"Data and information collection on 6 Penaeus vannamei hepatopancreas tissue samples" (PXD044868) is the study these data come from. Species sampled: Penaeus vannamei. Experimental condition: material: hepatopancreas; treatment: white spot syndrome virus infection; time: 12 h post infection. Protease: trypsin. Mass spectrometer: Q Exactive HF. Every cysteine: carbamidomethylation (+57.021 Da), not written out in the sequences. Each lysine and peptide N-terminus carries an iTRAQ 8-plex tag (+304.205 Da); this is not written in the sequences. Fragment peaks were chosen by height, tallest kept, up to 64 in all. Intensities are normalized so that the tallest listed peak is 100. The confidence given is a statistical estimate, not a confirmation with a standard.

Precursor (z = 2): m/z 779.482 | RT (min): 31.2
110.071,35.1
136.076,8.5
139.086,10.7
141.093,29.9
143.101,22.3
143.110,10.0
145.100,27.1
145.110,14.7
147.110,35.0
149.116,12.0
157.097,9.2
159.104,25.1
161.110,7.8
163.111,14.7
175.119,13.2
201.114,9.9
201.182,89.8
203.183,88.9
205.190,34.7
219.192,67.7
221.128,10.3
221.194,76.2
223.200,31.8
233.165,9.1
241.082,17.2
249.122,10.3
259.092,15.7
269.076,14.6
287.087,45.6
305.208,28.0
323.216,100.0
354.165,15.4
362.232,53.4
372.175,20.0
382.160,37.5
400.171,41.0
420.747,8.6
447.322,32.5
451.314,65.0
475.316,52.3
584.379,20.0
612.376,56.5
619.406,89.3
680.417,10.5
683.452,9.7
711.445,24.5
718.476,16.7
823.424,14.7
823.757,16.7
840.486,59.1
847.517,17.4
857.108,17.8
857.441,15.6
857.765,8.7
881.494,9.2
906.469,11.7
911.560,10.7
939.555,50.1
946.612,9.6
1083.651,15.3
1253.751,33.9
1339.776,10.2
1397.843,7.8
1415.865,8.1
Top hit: GIHVEVPAK (confidence 99%)
Mods: only the fixed ones; Calculated mass: 1556.9500 Da; Bonds covered: 7 of 8; Source protein: Electron transfer flavoprotein subunit beta (C7M84_007743, A0A3R7R0B0); Position in protein: 85-93; Species: Penaeus vannamei; Precursor neutral mass: 1556.949 Da
Interpreted peaks: 110.071 is imm. H; 362.232 is b1; 420.747 is b5^2; 447.322 is a2; 451.314 is y1; 475.316 is b2; 584.379 is a3; 612.376 is b3; 619.406 is y3; 683.452 is a4; 711.445 is b4; 718.476 is y4; 840.486 is b5; 847.517 is y5; 911.560 is a6; 939.555 is b6; 1083.651 is y7